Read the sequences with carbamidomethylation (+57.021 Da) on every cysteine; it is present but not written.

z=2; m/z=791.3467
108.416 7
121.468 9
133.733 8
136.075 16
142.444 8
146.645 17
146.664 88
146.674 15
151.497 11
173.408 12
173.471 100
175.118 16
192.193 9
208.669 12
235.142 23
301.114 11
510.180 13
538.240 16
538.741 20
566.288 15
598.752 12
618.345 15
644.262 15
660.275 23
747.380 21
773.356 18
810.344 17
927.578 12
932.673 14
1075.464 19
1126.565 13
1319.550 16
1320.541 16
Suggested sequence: YVDEHQDEYVER, fairly confident, 90%
Modifications: none
Elemental formula: C68H96N18O26
Monoisotopic mass: 1580.6743 Da
Bonds covered: 5 of 11
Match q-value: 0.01
Precursor neutral mass: 1580.679 Da
Order not fixed by the main ion series: Y1-V2, D3-E4, Q6-E8, Y9-E11
Annotated peaks:
175.118,y1
566.288,y4
1075.464,y8
538.240,y8²⁺
1319.550,y10
660.275,y10²⁺
644.262,b5
235.142,a2
136.075,Y immonium
538.741,y8²⁺ isotope

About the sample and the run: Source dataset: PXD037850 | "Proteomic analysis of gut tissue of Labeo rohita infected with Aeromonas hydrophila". The sample comes from Labeo rohita. Digested with trypsin. The fragmentation method was HCD, and the measurements were made on Orbitrap Fusion.